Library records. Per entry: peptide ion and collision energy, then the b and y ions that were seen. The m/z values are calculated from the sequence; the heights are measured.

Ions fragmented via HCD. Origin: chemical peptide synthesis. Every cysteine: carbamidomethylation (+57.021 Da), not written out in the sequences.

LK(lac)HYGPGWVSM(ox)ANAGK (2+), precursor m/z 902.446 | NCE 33
m/z 451.266: 999 = b3
m/z 1190.562: 549 = y12
m/z 745.846: 328 = y14^2
m/z 314.207: 302 = b2
m/z 694.319: 267 = y7
m/z 204.134: 262 = y2
m/z 1133.541: 254 = y11
m/z 1353.626: 254 = y13
m/z 275.171: 214 = y3
m/z 614.330: 191 = b4
m/z 1110.573: 177 = b9
m/z 671.351: 176 = b5
m/z 147.113: 164 = y1
m/z 389.214: 162 = y4
m/z 1011.505: 148 = b8
m/z 793.387: 134 = y8
m/z 460.251: 101 = y5
m/z 845.904: 99 = y15^2
m/z 1490.685: 81 = y14
m/z 1197.605: 72 = b10
m/z 607.287: 62 = y6
m/z 979.467: 39 = y9
m/z 1036.488: 39 = y10
m/z 1529.721: 33 = b13
m/z 567.274: 32 = y11^2
m/z 825.425: 31 = b7

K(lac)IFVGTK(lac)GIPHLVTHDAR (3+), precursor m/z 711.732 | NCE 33
m/z 1045.554: 999 = y9
m/z 246.156: 399 = y2
m/z 314.207: 309 = b2
m/z 910.494: 265 = y16^2
m/z 787.426: 212 = y14^2
m/z 461.276: 205 = b3
m/z 523.281: 174 = y9^2
m/z 1215.659: 156 = y11
m/z 698.358: 130 = y6
m/z 599.290: 129 = y5
m/z 811.442: 125 = y7
m/z 836.960: 114 = y15^2
m/z 708.391: 61 = y12^2
m/z 175.119: 61 = y1
m/z 948.501: 61 = y8
m/z 498.242: 48 = y4
m/z 1415.775: 41 = y12
m/z 1573.844: 38 = y14
m/z 1158.638: 37 = y10
m/z 967.036: 37 = y17^2
m/z 361.183: 36 = y3
m/z 474.754: 32 = y8^2
m/z 975.551: 31 = b8
m/z 608.333: 31 = y11^2
m/z 758.915: 24 = y13^2
m/z 560.344: 13 = b4
m/z 579.823: 9 = y10^2
m/z 406.225: 8 = y7^2
m/z 1516.823: 7 = y13

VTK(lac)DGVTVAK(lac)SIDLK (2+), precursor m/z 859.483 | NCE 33
m/z 1046.609: 999 = y9
m/z 846.493: 551 = y7
m/z 1317.726: 547 = y12
m/z 1202.699: 445 = y11
m/z 575.340: 411 = y5
m/z 945.562: 301 = y8
m/z 775.456: 272 = y6
m/z 260.197: 226 = y2
m/z 375.224: 184 = y3
m/z 516.266: 169 = b4
m/z 573.288: 148 = b5
m/z 1145.678: 127 = y10
m/z 201.123: 122 = b2
m/z 1517.842: 111 = y13
m/z 488.308: 108 = y4
m/z 147.113: 95 = y1
m/z 401.239: 78 = b3
m/z 672.356: 54 = b6
m/z 943.509: 44 = b9
m/z 773.404: 24 = b7
m/z 473.284: 18 = y8^2
m/z 872.472: 15 = b8

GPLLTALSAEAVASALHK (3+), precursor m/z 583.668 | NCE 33
m/z 155.081: 999 = b2
m/z 626.362: 967 = y6
m/z 268.166: 894 = b3
m/z 796.468: 672 = y8
m/z 1083.579: 610 = y11
m/z 555.325: 502 = y5
m/z 996.547: 469 = y10
m/z 725.430: 446 = y7
m/z 925.510: 444 = y9
m/z 284.172: 366 = y2
m/z 381.250: 186 = b4
m/z 468.293: 170 = y4
m/z 397.256: 148 = y3
m/z 147.113: 146 = y1
m/z 1196.663: 140 = y12
m/z 684.878: 129 = y14^2
m/z 953.530: 107 = b10
m/z 553.334: 104 = b6
m/z 634.354: 100 = y13^2
m/z 482.297: 77 = b5
m/z 1024.567: 75 = b11
m/z 666.419: 64 = b7
m/z 1267.700: 64 = y13
m/z 498.777: 60 = y10^2
m/z 824.488: 55 = b9
m/z 598.835: 53 = y12^2
m/z 313.685: 52 = y6^2
m/z 753.451: 47 = b8
m/z 542.293: 46 = y11^2

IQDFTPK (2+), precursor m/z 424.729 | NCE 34
m/z 244.166: 999 = y2
m/z 735.367: 255 = y6
m/z 607.309: 240 = y5
m/z 147.113: 152 = y1
m/z 492.282: 141 = y4
m/z 345.213: 134 = y3
m/z 242.150: 71 = b2
m/z 357.177: 56 = b3

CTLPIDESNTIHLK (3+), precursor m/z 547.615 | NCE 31
m/z 147.113: 999 = y1
m/z 375.170: 874 = b3
m/z 725.430: 849 = y6
m/z 262.086: 752 = b2
m/z 812.462: 752 = y7
m/z 633.838: 738 = y11^2
m/z 397.256: 719 = y3
m/z 1056.532: 661 = y9
m/z 472.222: 348 = b4
m/z 260.197: 341 = y2
m/z 611.388: 322 = y5
m/z 510.340: 268 = y4
m/z 700.333: 229 = b6
m/z 690.380: 212 = y12^2
m/z 471.256: 192 = y8^2
m/z 1169.616: 186 = y10
m/z 941.505: 158 = y8
m/z 585.307: 137 = b5
m/z 585.312: 137 = y10^2
m/z 406.735: 128 = y7^2
m/z 829.376: 78 = b7
m/z 306.197: 46 = y5^2

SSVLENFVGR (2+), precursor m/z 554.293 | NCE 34
m/z 834.447: 999 = y7
m/z 721.363: 863 = y6
m/z 592.320: 510 = y5
m/z 933.515: 180 = y8
m/z 274.140: 165 = b3
m/z 478.277: 140 = y4
m/z 175.071: 137 = b2
m/z 232.140: 130 = y2
m/z 331.209: 111 = y3
m/z 175.119: 91 = y1
m/z 387.224: 25 = b4
m/z 361.185: 20 = y6^2
m/z 1020.547: 15 = y9
m/z 417.727: 13 = y7^2
m/z 777.378: 7 = b7
m/z 516.266: 6 = b5

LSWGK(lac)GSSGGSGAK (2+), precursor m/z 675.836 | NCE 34
m/z 707.332: 999 = y9
m/z 964.469: 919 = y11
m/z 907.448: 288 = y10
m/z 567.265: 203 = b12^2
m/z 650.310: 170 = y8
m/z 1150.549: 164 = y12
m/z 563.278: 163 = y7
m/z 476.246: 139 = y6
m/z 444.224: 126 = b4
m/z 575.778: 113 = y12^2
m/z 1237.581: 98 = y13
m/z 147.113: 72 = y1
m/z 275.171: 70 = y3
m/z 201.123: 67 = b2
m/z 454.228: 64 = y10^2
m/z 419.225: 62 = y5
m/z 362.203: 59 = y4
m/z 218.150: 33 = y2
m/z 482.738: 23 = y11^2
m/z 1133.522: 21 = b12
m/z 619.294: 20 = y13^2
m/z 387.203: 14 = b3
m/z 282.143: 7 = y7^2

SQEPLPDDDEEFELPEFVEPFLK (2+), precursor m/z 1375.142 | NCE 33
m/z 504.318: 999 = y4
m/z 1105.593: 754 = y9
m/z 216.098: 530 = b2
m/z 345.140: 318 = b3
m/z 260.197: 225 = y2
m/z 879.497: 209 = y7
m/z 1218.677: 156 = y10
m/z 147.113: 97 = y1

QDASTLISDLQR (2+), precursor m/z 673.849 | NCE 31
m/z 618.321: 999 = y5
m/z 731.405: 924 = y6
m/z 1032.568: 462 = y9
m/z 244.093: 460 = b2
m/z 844.489: 457 = y7
m/z 416.262: 417 = y3
m/z 315.130: 364 = b3
m/z 945.536: 361 = y8
m/z 1103.605: 352 = y10
m/z 175.119: 237 = y1
m/z 531.289: 178 = y4
m/z 303.178: 96 = y2
m/z 1218.632: 79 = y11
m/z 402.162: 63 = b4
m/z 616.294: 34 = b6
m/z 473.272: 31 = y8^2
m/z 503.210: 19 = b5
m/z 422.748: 9 = y7^2
m/z 729.378: 9 = b7
m/z 1044.521: 6 = b10
m/z 516.788: 3 = y9^2
m/z 931.437: 3 = b9
m/z 816.410: 1 = b8
m/z 1172.579: 1 = b11

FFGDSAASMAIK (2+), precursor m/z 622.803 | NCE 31
m/z 950.461: 999 = y10
m/z 295.144: 256 = b2
m/z 778.413: 195 = y8
m/z 147.113: 174 = y1
m/z 893.440: 157 = y9
m/z 620.344: 155 = y6
m/z 1097.530: 153 = y11
m/z 331.234: 118 = y3
m/z 549.307: 109 = y5
m/z 691.381: 96 = y7
m/z 462.274: 87 = y4
m/z 260.197: 70 = y2
m/z 352.166: 48 = b3
m/z 625.262: 32 = b6
m/z 467.193: 30 = b4
m/z 696.299: 27 = b7
m/z 554.225: 18 = b5
m/z 783.331: 9 = b8
m/z 549.268: 7 = y11^2